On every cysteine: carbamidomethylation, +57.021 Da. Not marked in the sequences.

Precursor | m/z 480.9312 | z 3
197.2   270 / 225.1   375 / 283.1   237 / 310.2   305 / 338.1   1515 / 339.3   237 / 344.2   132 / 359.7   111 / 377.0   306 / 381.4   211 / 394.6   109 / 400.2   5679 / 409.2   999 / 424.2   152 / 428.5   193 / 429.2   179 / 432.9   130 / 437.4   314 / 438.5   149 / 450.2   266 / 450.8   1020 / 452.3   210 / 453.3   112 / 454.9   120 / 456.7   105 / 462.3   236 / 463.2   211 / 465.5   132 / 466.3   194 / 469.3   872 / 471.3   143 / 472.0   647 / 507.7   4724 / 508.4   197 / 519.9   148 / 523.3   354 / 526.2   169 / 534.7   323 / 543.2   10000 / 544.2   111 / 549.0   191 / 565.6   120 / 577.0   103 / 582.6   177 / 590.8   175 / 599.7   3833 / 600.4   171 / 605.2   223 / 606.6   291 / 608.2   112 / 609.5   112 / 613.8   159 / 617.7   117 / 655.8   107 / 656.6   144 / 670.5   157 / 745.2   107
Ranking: {"ELLANFGMPFR[+10.0083]K[+8.0142]": 0.99}
Mods: a heavy SILAC label on R11 and a heavy SILAC label on K12
Monoisotopic mass: 1439.7714 Da
Precursor mass error: +0.3 ppm
Matched intensity: 76%
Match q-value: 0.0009
Protein's organism: Staphylococcus aureus
Neutral mass: 1439.772 Da
Order not shown by the fragments: E1-L2, F6-M8, P9-K12
Fragment annotation:
283.1	y4++
450.8	y7++
507.7	y8++
543.2	y9++
599.7	y10++
400.2	y10+++
450.2	y3-H2O+
225.1	b2-H2O+
338.1	b3-H2O+
409.2	b4-H2O+
523.3	b5-H2O+

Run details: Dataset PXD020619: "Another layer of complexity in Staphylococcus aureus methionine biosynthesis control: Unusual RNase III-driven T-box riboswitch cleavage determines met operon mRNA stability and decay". Taxon: Staphylococcus aureus subsp. aureus str. Newman. The digest was prepared with trypsin. Peptides were fragmented with CID. Fragments were measured at unit resolution, so match them within 0.5 m/z.